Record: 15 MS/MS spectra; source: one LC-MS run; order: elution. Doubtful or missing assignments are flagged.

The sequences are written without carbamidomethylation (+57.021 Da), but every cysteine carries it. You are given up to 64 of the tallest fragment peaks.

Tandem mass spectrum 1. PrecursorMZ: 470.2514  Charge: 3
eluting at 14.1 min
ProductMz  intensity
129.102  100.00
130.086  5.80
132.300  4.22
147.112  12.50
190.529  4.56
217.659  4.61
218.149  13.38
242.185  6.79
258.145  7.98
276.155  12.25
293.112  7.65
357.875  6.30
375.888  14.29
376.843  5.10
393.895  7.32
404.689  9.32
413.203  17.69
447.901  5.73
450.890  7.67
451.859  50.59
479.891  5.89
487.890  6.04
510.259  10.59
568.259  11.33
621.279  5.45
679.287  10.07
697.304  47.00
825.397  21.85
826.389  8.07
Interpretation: KKLDGQTQYEAK (confidence 0.90)
Modifications: none
Bonds covered: 4 of 11
Protein's organism: Bacillus atrophaeus
Ions assigned: b2(2+) = 129.10 | y1-NH3 = 130.09 | y1 = 147.11 | y2 = 218.15 | y4 = 510.26 | y10-NH3(2+) = 568.26 | y5-NH3 = 621.28

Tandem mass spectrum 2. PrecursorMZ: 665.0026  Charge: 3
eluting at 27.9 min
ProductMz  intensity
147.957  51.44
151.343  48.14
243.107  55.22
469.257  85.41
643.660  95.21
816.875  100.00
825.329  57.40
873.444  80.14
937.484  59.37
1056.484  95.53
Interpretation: M[Oxidation]TGAGLRESHPHDVQITK (confidence 0.60)
Ions assigned: y8(2+) = 469.26 | b15(2+) = 816.88 | b10 = 1056.48

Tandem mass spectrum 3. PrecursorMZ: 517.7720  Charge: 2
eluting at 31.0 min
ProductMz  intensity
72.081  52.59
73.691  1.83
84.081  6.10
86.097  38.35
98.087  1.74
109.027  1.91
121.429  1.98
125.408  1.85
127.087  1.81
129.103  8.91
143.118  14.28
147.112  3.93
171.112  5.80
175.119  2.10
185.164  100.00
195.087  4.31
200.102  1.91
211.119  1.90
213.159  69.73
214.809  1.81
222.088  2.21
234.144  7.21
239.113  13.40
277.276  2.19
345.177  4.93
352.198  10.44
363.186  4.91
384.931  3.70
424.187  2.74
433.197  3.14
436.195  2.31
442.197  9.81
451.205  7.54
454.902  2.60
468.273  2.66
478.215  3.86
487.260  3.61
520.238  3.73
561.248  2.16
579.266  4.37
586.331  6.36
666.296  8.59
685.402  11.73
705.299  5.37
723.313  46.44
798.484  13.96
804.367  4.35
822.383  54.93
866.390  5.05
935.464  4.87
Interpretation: VLVGSTDESK (confidence 0.99)
Modifications: none
Bonds covered: 9 of 9
Protein's organism: Bacillus atrophaeus
Ions assigned: imm(V) = 72.08 | imm(K-NH3) = 84.08 | imm(L/I) = 86.10 | y1-H2O = 129.10 | y1 = 147.11 | a2 = 185.16 | b2 = 213.16 | y2 = 234.14 | y3-H2O = 345.18 | y3 = 363.19 | y4 = 478.22 | y5-H2O = 561.25 | y5 = 579.27 | y6 = 666.30 | y7-H2O = 705.30 | y7 = 723.31 | y8-H2O = 804.37 | y8 = 822.38 | y9 = 935.46

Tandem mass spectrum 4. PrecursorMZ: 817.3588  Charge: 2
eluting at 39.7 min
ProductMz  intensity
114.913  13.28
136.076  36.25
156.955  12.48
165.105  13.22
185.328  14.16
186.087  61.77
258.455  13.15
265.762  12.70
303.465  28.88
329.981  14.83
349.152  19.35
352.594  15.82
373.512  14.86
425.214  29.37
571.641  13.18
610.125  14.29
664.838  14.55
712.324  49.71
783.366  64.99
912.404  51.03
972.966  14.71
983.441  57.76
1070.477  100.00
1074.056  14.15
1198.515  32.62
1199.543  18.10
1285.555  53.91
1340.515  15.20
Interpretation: ANYSQSAEAGTEYSR (confidence 0.99)
Modifications: none
Bonds covered: 9 of 14
Protein's organism: Bacillus atrophaeus
Ions assigned: imm(Y) = 136.08 | b2 = 186.09 | b3 = 349.15 | y3 = 425.21 | y6 = 712.32 | y7 = 783.37 | y8 = 912.40 | y9 = 983.44 | y10 = 1070.48 | y11 = 1198.52 | y12 = 1285.56

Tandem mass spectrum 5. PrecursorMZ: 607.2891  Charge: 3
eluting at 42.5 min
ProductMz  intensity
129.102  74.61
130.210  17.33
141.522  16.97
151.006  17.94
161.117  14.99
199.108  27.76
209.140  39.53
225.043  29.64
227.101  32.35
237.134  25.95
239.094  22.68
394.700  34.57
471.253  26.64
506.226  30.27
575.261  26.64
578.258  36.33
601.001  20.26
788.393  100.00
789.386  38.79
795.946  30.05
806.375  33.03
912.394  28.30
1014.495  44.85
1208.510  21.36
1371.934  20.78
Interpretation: KAGVDM[Oxidation]TSPEPIEAACK (confidence 0.90)
Modifications: oxidation on M6
Bonds covered: 4 of 16
Protein's organism: Bacillus atrophaeus
Ions assigned: y1-H2O = 129.10 | y7(2+) = 394.70 | b5 = 471.25 | y5 = 578.26 | y7 = 788.39 | b8 = 806.38 | y9 = 1014.50

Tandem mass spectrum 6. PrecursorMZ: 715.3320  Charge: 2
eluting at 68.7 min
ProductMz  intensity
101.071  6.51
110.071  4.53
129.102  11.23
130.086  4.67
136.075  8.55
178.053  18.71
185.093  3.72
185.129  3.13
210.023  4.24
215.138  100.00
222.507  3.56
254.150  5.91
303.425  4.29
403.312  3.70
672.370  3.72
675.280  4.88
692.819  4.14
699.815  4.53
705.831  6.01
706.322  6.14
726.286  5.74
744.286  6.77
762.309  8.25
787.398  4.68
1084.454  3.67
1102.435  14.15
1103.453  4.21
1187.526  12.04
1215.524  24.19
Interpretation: HYGTESSPGEGLPV (confidence 0.90)
Modifications: none
Bonds covered: 4 of 13
Protein's organism: Bacillus atrophaeus
Ions assigned: imm(H) = 110.07 | imm(Y) = 136.08 | internal SP = 185.09 | y2 = 215.14 | b6 = 675.28 | p-H2O(2+) = 706.32 | b7-H2O = 744.29 | b7 = 762.31 | b11-H2O = 1084.45 | b11 = 1102.44 | a12 = 1187.53 | b12 = 1215.52

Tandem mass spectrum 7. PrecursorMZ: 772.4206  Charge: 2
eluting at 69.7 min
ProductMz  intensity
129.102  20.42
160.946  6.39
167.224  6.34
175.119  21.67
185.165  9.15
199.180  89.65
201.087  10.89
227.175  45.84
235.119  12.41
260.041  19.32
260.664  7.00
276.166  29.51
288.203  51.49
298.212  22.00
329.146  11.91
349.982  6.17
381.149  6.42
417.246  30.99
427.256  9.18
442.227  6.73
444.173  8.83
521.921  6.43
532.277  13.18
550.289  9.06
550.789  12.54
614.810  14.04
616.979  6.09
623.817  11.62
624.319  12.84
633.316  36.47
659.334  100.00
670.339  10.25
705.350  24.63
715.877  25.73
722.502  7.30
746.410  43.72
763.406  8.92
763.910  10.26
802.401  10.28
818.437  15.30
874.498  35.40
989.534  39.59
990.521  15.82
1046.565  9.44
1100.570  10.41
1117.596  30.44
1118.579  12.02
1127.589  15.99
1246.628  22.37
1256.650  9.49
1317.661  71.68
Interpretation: LIAEQDKLTDELR (confidence 0.99)
Modifications: none
Bonds covered: 12 of 12
Protein's organism: Bacillus atrophaeus
Ions assigned: y1 = 175.12 | a2 = 199.18 | internal AE = 201.09 | b2 = 227.18 | y2 = 288.20 | b3 = 298.21 | internal AEQ = 329.15 | y3 = 417.25 | b4 = 427.26 | internal IAEQ = 442.23 | internal AEQD = 444.17 | y4 = 532.28 | y9-H2O(2+) = 550.29 | y10-H2O(2+) = 614.81 | y10(2+) = 623.82 | y10(2+) M+1 = 624.32 | y5 = 633.32 | y11(2+) = 659.33 | b6 = 670.34 | y12(2+) = 715.88 | y6 = 746.41 | p-H2O(2+) = 763.41 | p-NH3(2+) = 763.91 | y7 = 874.50 | y8 = 989.53 | b10 = 1127.59 | y10 = 1246.63 | y11 = 1317.66

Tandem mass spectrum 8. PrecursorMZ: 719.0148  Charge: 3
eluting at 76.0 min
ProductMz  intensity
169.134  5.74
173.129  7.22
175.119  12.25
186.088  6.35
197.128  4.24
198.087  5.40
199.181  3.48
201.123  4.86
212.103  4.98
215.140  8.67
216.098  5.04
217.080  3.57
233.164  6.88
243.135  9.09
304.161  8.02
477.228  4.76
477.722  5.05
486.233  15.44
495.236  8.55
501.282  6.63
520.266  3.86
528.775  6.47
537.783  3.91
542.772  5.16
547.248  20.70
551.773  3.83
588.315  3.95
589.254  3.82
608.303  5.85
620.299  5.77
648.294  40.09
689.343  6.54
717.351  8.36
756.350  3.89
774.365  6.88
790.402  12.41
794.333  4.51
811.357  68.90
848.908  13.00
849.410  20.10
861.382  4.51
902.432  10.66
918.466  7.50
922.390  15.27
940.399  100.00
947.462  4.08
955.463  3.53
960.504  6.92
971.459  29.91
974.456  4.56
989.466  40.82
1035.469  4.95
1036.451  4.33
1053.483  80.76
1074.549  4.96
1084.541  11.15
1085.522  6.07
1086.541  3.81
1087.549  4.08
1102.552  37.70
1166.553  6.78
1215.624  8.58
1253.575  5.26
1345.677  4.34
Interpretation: KPAGFSEGQSIIEYTNEER (confidence 0.99)
Modifications: none
Bonds covered: 13 of 18
Protein's organism: Bacillus atrophaeus
Ions assigned: internal SI-CO = 173.13 | y1 = 175.12 | internal GQ = 186.09 | internal QS-H2O = 198.09 | internal SI = 201.12 | internal IE-CO = 215.14 | internal QS = 216.10 | internal SE = 217.08 | internal IE = 243.14 | y2 = 304.16 | b10-H2O(2+) = 486.23 | b10(2+) = 495.24 | b5 = 501.28 | b11-H2O(2+) = 542.77 | y4 = 547.25 | b11(2+) = 551.77 | b6 = 588.32 | y5 = 648.29 | b7 = 717.35 | b8 = 774.37 | y6-NH3 = 794.33 | y6 = 811.36 | b9 = 902.43 | y7-H2O = 922.39 | y7 = 940.40 | b10-H2O = 971.46 | b10 = 989.47 | y8-H2O = 1035.47 | y8-NH3 = 1036.45 | y8 = 1053.48 | a11 = 1074.55 | b11-H2O = 1084.54 | b11-NH3 = 1085.52 | b11 = 1102.55 | y9 = 1166.55 | b12 = 1215.62

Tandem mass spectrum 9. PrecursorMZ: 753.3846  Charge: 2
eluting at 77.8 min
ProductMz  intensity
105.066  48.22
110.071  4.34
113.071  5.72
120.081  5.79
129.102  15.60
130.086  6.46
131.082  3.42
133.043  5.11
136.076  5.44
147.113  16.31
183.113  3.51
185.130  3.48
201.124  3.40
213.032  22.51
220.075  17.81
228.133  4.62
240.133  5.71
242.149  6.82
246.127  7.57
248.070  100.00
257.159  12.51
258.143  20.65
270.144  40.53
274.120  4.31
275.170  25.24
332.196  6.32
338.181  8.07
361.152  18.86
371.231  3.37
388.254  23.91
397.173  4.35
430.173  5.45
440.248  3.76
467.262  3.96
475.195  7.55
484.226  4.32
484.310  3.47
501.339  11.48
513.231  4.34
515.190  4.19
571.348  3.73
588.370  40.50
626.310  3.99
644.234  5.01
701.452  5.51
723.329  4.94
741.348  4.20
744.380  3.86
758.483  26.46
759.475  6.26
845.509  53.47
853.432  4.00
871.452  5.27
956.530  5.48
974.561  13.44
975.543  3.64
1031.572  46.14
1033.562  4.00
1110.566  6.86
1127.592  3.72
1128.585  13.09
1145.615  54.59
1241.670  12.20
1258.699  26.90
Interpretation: SCLNGESGISLIQK (confidence 0.99)
Modifications: only the fixed ones
Bonds covered: 11 of 13
Protein's organism: Bacillus atrophaeus
Ions assigned: y1-H2O = 129.10 | y1-NH3 = 130.09 | imm(C(cam)) = 133.04 | y1 = 147.11 | internal IS-H2O = 183.11 | internal IS = 201.12 | a2 = 220.08 | internal LN = 228.13 | internal IQ = 242.15 | internal CL-CO = 246.13 | b2 = 248.07 | y2-H2O = 257.16 | y2-NH3 = 258.14 | internal CL = 274.12 | y2 = 275.17 | b3 = 361.15 | y3-NH3 = 371.23 | y3 = 388.25 | b4 = 475.20 | y4-NH3 = 484.31 | y4 = 501.34 | b5-NH3 = 515.19 | y5-NH3 = 571.35 | y5 = 588.37 | b6-NH3 = 644.23 | y6 = 701.45 | p-H2O(2+) = 744.38 | y7 = 758.48 | y8 = 845.51 | y10 = 1031.57 | y11-NH3 = 1128.59 | y11 = 1145.62 | y12-NH3 = 1241.67 | y12 = 1258.70

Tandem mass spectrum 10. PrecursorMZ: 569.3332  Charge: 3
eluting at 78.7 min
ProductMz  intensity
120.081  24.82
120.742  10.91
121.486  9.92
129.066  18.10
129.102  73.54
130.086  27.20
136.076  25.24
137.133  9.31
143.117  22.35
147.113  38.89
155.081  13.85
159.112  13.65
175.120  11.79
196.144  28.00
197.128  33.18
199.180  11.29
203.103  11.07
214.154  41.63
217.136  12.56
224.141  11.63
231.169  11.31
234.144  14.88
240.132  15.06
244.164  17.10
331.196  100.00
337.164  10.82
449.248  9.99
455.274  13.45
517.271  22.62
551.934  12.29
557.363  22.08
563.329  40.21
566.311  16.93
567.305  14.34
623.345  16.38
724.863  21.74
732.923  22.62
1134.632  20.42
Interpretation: QITAEKIEHVLIPSK (confidence 0.90)
Modifications: none
Bonds covered: 5 of 14
Protein's organism: Bacillus atrophaeus
Ions assigned: y1-H2O = 129.10 | y1-NH3 = 130.09 | y1 = 147.11 | a2 = 214.15 | b2-H2O = 224.14 | y2 = 234.14 | y3 = 331.20 | b9-NH3(2+) = 517.27 | y5 = 557.36 | p-H2O(3+) = 563.33 | b10-H2O(2+) = 566.31 | b11-NH3(2+) = 623.35 | y13(2+) = 732.92

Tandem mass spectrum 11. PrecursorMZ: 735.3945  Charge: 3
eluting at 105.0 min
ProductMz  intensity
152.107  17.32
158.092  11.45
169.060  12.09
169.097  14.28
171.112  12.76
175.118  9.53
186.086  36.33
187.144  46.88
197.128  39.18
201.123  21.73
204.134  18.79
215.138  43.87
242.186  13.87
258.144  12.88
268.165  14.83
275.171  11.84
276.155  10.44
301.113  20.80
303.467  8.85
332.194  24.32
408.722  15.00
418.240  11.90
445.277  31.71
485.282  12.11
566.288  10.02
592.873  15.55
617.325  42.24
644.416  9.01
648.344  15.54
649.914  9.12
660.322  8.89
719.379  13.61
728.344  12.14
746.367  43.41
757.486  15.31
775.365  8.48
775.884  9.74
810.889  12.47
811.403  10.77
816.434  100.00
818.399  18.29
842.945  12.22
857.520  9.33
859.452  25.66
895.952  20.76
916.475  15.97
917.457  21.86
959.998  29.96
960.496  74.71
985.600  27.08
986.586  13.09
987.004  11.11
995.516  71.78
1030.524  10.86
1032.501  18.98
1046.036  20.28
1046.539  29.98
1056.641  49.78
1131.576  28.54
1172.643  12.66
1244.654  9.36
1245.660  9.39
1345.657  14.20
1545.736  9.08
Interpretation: LTASFSRPGDVLTLEGDLGAGK (confidence 0.90)
Modifications: none
Bonds covered: 15 of 21
Protein's organism: Bacillus atrophaeus
Ions assigned: internal LG = 171.11 | internal GAG = 186.09 | a2 = 187.14 | b2-H2O = 197.13 | y2 = 204.13 | b2 = 215.14 | y3-NH3 = 258.14 | b3-H2O = 268.17 | y3 = 275.17 | y4 = 332.19 | y5 = 445.28 | b11(2+) = 566.29 | y7 = 617.33 | y8-H2O = 728.34 | y8 = 746.37 | y17(2+) = 842.95 | y9 = 859.45 | y18(2+) = 916.48 | y19(2+) = 960.00 | y10 = 960.50 | y20-NH3(2+) = 987.00 | y20(2+) = 995.52 | b10 = 1032.50 | y21(2+) = 1046.04 | y21(2+) M+1 = 1046.54 | b11 = 1131.58 | y12 = 1172.64 | b12 = 1244.65 | b12 M+1 = 1245.66

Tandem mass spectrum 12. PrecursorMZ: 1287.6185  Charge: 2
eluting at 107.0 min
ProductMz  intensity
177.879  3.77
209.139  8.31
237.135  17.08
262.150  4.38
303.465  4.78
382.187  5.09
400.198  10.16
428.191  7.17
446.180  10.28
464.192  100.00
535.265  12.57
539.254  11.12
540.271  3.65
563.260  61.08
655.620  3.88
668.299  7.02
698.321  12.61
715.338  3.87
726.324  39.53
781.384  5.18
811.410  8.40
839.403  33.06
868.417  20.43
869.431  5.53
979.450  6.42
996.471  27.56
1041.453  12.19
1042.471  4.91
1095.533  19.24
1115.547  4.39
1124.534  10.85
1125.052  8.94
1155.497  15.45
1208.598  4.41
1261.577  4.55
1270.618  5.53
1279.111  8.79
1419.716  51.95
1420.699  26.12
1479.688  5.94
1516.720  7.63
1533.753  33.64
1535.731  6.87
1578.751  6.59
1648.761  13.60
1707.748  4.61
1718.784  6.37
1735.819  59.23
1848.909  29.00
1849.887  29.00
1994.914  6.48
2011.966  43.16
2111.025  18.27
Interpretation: YYHVYISDNPNLVQSIENYSR (confidence 0.99)
Modifications: none
Bonds covered: 15 of 20
Protein's organism: Bacillus atrophaeus
Ions assigned: internal HV-CO = 209.14 | internal HV = 237.14 | y2 = 262.15 | internal YHV = 400.20 | b3-H2O = 446.18 | b3 = 464.19 | a4 = 535.27 | y4 = 539.25 | b4 = 563.26 | y5 = 668.30 | b5 = 726.32 | y6 = 781.38 | a6 = 811.41 | b6 = 839.40 | y7 = 868.42 | y8-NH3 = 979.45 | y8 = 996.47 | b8 = 1041.45 | y9 = 1095.53 | y19-H2O(2+) = 1115.55 | y19(2+) = 1124.53 | b9 = 1155.50 | p-NH3(2+) = 1279.11 | y12 = 1419.72 | b12 = 1479.69 | y13-NH3 = 1516.72 | y13 = 1533.75 | b13 = 1578.75 | y14 = 1648.76 | y15-NH3 = 1718.78 | y15 = 1735.82 | y16 = 1848.91 | y17-NH3 = 1994.91 | y17 = 2011.97 | y18 = 2111.03

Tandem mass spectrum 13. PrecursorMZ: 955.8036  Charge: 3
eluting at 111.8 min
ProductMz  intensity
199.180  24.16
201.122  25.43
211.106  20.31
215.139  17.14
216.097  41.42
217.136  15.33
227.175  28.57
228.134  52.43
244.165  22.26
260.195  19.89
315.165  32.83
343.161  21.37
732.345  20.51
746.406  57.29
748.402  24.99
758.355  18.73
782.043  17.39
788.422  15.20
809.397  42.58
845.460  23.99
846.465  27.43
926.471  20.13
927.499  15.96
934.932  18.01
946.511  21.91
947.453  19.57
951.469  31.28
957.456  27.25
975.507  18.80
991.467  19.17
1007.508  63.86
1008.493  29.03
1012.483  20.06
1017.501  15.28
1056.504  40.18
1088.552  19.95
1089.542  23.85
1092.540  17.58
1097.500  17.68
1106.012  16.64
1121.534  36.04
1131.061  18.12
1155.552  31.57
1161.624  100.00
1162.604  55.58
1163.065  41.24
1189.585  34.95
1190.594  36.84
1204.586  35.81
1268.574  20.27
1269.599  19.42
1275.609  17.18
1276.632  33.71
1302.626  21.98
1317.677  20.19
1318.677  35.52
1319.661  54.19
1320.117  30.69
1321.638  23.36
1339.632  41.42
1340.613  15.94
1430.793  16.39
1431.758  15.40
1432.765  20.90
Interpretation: VQTNVLNDIIMDAVAM[Oxidation]NPTPTHNGQR (confidence 0.90)
Modifications: oxidation on M16
Bonds covered: 9 of 25
Protein's organism: Bacillus atrophaeus
Ions assigned: b2-NH3 = 211.11 | b2 = 228.13 | internal TNV = 315.17 | internal LND = 343.16 | y7 = 809.40 | y17(2+) = 934.93 | y18(2+) = 991.47 | y9 = 1007.51 | y20-NH3(2+) = 1097.50 | y20(2+) = 1106.01 | y10 = 1121.53 | y11 = 1268.57 | y12-CH4SO = 1275.61 | y24(2+) = 1319.66 | y12 = 1339.63

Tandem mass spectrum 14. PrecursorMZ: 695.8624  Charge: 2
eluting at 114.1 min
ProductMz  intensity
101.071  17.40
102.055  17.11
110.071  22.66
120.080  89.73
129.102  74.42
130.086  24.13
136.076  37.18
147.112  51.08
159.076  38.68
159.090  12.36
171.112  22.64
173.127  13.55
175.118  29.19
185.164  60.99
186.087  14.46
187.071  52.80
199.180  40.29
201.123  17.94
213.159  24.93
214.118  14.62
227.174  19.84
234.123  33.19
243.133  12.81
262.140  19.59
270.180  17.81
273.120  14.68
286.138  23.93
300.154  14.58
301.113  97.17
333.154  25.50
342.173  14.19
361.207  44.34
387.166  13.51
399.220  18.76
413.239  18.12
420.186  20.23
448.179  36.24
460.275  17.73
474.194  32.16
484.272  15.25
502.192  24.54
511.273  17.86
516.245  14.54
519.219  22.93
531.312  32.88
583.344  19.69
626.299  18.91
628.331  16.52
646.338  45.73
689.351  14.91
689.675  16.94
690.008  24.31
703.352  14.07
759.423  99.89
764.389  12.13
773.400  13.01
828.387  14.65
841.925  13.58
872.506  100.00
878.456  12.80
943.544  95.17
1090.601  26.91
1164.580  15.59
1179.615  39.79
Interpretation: DANFAIIDAVVDK (confidence 0.99)
Modifications: none
Bonds covered: 11 of 12
Protein's organism: Bacillus atrophaeus
Ions assigned: imm(F) = 120.08 | y1-H2O = 129.10 | y1-NH3 = 130.09 | y1 = 147.11 | a2 = 159.08 | internal AV = 171.11 | internal AN = 186.09 | b2 = 187.07 | internal II-CO = 199.18 | internal II = 227.17 | y2 = 262.14 | internal AVV = 270.18 | a3 = 273.12 | internal DAV = 286.14 | internal IDA = 300.15 | b3 = 301.11 | internal ANF = 333.15 | y3 = 361.21 | internal IDAV = 399.22 | internal AIID = 413.24 | a4 = 420.19 | b4 = 448.18 | y4 = 460.28 | b5-NH3 = 502.19 | b5 = 519.22 | y5 = 531.31 | y6-H2O = 628.33 | y6 = 646.34 | y7 = 759.42 | y8 = 872.51 | y9 = 943.54 | y10 = 1090.60

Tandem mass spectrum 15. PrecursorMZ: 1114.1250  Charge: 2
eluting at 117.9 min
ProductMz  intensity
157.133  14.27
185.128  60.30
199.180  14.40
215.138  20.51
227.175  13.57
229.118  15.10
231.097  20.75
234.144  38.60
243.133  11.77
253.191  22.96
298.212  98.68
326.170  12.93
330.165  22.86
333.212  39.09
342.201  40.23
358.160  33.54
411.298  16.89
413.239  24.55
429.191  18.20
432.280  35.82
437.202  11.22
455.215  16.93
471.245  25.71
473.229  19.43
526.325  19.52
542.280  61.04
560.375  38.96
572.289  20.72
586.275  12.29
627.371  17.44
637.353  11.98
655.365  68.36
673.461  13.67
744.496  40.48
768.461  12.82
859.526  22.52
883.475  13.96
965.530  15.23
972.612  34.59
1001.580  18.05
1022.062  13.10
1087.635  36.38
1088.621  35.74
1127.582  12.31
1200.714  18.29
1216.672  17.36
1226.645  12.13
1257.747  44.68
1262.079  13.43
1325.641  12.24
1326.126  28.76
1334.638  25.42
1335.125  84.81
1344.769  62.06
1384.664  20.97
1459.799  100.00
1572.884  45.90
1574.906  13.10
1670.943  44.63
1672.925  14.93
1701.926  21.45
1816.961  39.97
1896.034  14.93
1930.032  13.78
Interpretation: IAILDEIDSGLDIDALKVVSK (confidence 0.99)
Modifications: none
Bonds covered: 18 of 20
Protein's organism: Bacillus atrophaeus
Ions assigned: a2 = 157.13 | b2 = 185.13 | internal IL-CO = 199.18 | internal EI-CO = 215.14 | internal IL = 227.18 | internal LD = 229.12 | y2 = 234.14 | internal EI = 243.13 | b3 = 298.21 | y3 = 333.21 | internal ILD = 342.20 | internal LDE = 358.16 | b4 = 411.30 | internal AILD = 413.24 | y4 = 432.28 | internal ILDE = 471.25 | b5 = 526.33 | y5 = 560.38 | a6 = 627.37 | b6-H2O = 637.35 | b6 = 655.37 | y6 = 673.46 | y7 = 744.50 | y8 = 859.53 | b8 = 883.48 | y18(2+) = 965.53 | y9 = 972.61 | y19(2+) = 1022.06 | y10 = 1087.64 | y11 = 1200.71 | y12 = 1257.75 | y13 = 1344.77 | y14 = 1459.80 | y15 = 1572.88 | y16 = 1701.93 | y17 = 1816.96 | y18 = 1930.03

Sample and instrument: The sample was obtained from Bacillus atrophaeus ATCC 9372. Sample conditions: strain: ATCC 9372; material: spores; extract: SDS-PAGE single band, trypsin digest. The peptides result from digestion with trypsin. MS instrument: Q Exactive HF.